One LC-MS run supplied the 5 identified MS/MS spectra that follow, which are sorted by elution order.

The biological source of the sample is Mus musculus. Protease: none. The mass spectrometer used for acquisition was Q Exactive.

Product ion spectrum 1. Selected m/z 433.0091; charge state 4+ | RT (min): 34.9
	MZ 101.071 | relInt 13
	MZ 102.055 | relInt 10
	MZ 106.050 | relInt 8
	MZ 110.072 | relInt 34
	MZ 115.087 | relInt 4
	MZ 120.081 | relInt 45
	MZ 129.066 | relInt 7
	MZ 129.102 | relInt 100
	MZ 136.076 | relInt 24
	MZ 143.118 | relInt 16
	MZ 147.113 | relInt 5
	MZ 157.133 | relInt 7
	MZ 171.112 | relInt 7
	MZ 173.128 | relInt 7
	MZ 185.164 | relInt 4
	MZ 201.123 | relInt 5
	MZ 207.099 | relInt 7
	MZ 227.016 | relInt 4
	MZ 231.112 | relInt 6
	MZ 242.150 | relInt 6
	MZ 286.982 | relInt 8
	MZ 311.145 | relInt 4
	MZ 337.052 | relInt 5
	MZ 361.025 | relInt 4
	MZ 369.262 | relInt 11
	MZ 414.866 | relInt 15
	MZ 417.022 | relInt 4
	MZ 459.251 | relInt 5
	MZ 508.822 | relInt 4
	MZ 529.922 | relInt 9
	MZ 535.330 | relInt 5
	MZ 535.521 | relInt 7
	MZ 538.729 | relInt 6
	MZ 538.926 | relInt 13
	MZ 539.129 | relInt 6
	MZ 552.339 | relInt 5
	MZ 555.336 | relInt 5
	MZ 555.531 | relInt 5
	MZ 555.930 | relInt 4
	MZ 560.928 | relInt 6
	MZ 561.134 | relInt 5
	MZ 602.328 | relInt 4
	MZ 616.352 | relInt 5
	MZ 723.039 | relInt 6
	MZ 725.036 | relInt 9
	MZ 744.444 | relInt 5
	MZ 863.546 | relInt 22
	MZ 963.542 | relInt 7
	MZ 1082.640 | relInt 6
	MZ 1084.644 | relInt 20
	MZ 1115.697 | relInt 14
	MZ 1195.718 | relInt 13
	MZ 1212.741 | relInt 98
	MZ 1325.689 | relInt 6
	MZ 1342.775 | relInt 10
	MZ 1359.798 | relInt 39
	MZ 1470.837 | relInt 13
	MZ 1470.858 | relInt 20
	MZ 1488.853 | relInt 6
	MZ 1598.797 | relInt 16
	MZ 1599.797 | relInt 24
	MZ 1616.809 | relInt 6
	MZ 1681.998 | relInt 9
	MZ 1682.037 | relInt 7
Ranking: {"AGLQFPVGRIHRHLK": "very high, 98%"}
Backbone bonds with an ion: 7 of 14
Labelled peaks:
mz,ion
147.11,y1
508.82,y8++
1115.70,y9
1212.74,y10
1359.80,y11
744.44,y12++
129.07,b2
242.15,b3
129.10,y1-H2O
1195.72,y10-NH3
1342.78,y11-NH3
1470.84,y12-NH3
101.07,a2
110.07,H immonium
120.08,F immonium

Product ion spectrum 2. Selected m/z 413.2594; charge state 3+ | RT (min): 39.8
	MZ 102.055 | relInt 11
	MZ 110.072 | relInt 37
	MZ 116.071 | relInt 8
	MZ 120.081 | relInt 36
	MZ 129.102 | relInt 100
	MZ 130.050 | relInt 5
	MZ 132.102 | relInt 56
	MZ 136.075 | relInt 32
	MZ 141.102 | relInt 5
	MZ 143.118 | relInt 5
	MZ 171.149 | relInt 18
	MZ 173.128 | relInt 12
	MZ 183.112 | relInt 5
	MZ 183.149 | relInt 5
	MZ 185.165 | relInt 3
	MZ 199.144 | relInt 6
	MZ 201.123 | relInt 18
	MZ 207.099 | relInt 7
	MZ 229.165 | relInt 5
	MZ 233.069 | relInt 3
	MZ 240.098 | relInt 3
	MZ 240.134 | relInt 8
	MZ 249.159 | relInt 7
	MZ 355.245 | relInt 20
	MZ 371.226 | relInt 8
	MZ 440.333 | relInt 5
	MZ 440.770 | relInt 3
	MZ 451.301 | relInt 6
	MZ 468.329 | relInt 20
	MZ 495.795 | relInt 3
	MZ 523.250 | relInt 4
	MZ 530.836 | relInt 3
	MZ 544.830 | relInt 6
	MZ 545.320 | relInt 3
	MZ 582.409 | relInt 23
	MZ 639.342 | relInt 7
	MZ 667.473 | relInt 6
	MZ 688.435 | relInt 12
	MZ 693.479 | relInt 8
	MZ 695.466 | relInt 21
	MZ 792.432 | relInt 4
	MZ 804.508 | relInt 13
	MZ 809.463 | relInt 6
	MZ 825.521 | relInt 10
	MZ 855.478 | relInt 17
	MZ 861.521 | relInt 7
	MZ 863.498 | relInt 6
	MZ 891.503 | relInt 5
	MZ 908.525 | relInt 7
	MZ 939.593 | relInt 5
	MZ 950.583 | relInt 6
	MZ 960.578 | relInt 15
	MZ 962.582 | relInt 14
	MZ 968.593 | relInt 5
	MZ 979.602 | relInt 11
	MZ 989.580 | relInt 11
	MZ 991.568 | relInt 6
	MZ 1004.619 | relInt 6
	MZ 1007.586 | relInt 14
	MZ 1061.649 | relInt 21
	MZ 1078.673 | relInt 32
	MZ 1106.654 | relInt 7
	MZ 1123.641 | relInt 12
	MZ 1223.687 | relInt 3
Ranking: {"VVRIPKEQGVL": "high, 95%"}
Backbone bonds with an ion: 7 of 10 | Protein match: ADP/ATP translocase 2 (Slc25a5, P51881)
Labelled peaks:
mz,ion
132.10,y1
199.14,b2
355.25,b3
468.33,b4
693.48,b6
950.58,b8
1007.59,b9
1106.65,b10
451.30,b4-NH3
804.51,b7-H2O
989.58,b9-H2O
495.80,b9-NH3++
544.83,b10-H2O++
545.32,b10-NH3++
171.15,a2
440.33,a4
979.60,a9
1078.67,a10
639.34,internal PKEQGV
102.06,E immonium

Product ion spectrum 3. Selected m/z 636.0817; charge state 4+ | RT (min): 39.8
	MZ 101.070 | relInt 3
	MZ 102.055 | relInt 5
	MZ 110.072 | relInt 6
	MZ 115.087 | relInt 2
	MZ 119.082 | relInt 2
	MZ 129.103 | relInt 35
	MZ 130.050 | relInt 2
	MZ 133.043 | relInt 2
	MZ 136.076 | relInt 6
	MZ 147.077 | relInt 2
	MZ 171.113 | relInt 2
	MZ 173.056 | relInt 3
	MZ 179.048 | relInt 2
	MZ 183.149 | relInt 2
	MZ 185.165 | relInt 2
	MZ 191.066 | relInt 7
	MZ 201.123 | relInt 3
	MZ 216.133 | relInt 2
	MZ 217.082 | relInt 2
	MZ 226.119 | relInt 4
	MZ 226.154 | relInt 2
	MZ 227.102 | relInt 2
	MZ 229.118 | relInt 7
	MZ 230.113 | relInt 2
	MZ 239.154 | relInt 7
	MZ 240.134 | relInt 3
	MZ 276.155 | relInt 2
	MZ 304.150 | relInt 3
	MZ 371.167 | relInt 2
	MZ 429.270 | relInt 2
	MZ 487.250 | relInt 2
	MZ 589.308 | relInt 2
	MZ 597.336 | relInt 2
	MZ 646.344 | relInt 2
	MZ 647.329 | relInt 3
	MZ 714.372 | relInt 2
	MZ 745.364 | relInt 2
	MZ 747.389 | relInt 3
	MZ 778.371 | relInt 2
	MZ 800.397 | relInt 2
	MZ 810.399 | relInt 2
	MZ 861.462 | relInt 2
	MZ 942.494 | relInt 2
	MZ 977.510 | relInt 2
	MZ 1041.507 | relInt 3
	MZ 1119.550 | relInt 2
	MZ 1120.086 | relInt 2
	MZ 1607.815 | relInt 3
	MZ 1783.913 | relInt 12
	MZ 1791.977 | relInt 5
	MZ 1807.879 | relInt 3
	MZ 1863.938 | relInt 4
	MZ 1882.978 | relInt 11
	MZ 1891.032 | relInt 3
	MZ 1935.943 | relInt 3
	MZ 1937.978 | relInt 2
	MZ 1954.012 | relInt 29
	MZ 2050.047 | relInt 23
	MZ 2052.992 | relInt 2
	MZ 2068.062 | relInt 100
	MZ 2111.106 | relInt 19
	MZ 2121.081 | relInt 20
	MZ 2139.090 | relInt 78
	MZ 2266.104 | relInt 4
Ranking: {"ESMIKKPRPTRAEGSDVANAVLDG": "high, 90%"}
Backbone bonds with an ion: 8 of 23 | Protein match: Pyruvate kinase PKM (Pkm, P52480)
Labelled peaks:
mz,ion
191.07,y2
304.15,y3
217.08,b2
1783.91,b16
1882.98,b17
1954.01,b18
977.51,b18++
2068.06,b19
2139.09,b20
173.06,y2-H2O
1807.88,y18-NH3
2050.05,b19-H2O
2121.08,b20-H2O
102.06,a1
2111.11,a20
171.11,internal VA
201.12,internal LD-CO
226.15,internal KP
229.12,internal LD

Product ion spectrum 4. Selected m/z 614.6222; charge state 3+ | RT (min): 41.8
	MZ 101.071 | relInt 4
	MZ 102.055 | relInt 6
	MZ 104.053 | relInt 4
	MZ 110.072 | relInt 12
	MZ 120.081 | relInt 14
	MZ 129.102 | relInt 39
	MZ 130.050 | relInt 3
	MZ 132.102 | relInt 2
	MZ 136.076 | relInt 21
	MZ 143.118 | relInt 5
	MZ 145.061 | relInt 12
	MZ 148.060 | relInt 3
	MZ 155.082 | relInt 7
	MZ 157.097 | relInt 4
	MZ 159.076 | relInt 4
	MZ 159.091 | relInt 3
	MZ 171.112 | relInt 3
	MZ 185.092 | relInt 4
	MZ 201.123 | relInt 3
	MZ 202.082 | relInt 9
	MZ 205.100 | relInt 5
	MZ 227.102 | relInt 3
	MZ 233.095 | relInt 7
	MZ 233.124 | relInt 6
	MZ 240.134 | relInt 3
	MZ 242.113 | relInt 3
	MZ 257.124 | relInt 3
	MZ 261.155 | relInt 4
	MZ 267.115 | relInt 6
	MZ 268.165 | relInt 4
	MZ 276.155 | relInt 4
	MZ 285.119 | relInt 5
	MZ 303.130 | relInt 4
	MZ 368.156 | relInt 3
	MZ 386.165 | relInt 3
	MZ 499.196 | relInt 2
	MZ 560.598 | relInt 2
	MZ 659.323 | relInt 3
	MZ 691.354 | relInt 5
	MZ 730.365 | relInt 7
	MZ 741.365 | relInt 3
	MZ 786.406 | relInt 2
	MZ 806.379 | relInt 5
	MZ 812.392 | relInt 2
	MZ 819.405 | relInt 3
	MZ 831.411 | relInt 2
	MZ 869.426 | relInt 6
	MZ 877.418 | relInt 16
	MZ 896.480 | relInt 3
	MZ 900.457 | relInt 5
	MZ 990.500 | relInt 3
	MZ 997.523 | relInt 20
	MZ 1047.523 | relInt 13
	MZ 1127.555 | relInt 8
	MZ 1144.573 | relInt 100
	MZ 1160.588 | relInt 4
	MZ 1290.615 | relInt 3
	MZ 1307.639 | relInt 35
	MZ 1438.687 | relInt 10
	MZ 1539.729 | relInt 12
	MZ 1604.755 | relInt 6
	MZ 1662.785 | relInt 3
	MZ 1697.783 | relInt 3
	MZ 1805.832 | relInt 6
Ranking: {"SGGTTMYPGIADRMQKE": "very high, 99%"}
Backbone bonds with an ion: 13 of 16
Labelled peaks:
mz,ion
148.06,y1
276.16,y2
691.35,y5
806.38,y6
877.42,y7
990.50,y8
1047.52,y9
1144.57,y10
1307.64,y11
1438.69,y12
1539.73,y13
1697.78,y15
145.06,b2
202.08,b3
303.13,b4
130.05,y1-H2O
1127.56,y10-NH3
1290.62,y11-NH3
285.12,b4-H2O
386.17,b5-H2O
143.12,internal GI-CO
155.08,internal PG
159.08,internal GT
171.11,internal GI
205.10,internal TM-CO
233.10,internal TM
268.17,internal PGI
101.07,Q immonium
102.06,E immonium
104.05,M immonium
136.08,Y immonium

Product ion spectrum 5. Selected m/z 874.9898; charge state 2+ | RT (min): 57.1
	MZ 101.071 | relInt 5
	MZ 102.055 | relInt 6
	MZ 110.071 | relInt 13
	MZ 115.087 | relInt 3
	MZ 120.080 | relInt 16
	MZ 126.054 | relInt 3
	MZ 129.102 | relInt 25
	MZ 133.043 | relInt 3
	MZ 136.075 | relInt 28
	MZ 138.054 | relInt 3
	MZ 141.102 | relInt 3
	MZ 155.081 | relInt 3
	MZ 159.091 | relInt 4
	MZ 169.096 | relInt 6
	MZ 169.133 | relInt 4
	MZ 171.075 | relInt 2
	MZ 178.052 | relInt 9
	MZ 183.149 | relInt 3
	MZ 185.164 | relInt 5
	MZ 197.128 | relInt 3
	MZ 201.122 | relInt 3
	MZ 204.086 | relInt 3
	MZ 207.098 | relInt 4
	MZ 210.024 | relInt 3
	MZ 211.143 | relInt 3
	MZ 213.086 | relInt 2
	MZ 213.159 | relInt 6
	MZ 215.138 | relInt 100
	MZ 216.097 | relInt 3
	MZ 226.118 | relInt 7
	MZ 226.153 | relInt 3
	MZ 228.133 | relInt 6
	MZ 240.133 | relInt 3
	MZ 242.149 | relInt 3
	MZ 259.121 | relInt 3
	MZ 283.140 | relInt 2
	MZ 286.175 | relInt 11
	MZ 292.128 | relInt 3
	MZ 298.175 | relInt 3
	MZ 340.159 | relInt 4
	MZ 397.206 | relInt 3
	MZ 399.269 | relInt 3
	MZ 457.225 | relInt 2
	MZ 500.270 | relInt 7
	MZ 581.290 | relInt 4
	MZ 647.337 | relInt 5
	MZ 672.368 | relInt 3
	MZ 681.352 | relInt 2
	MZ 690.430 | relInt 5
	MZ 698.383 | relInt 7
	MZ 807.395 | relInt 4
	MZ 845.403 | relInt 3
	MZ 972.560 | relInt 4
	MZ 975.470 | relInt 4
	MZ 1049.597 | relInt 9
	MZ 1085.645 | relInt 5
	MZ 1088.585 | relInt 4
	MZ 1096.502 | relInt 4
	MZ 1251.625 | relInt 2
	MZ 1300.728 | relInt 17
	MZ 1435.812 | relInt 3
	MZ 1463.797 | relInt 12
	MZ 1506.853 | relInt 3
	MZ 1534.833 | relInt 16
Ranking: {"VIILNHPGQISAGYAPV": "high, 90%"}
Backbone bonds with an ion: 7 of 16 | Protein match: Elongation factor 1-alpha 1 (Eef1a1, P10126)
Labelled peaks:
mz,ion
215.14,y2
286.18,y3
213.16,b2
690.43,b6
972.56,b9
1085.65,b10
1300.73,b13
1463.80,b14
1534.83,b15
197.13,y2-H2O
185.16,a2
141.10,internal AP-CO
155.08,internal PG
169.10,internal AP
201.12,internal IS
216.10,internal SAG
228.13,internal LN
242.15,internal QI
283.14,internal PGQ
292.13,internal AGY
101.07,Q immonium
110.07,H immonium
136.08,Y immonium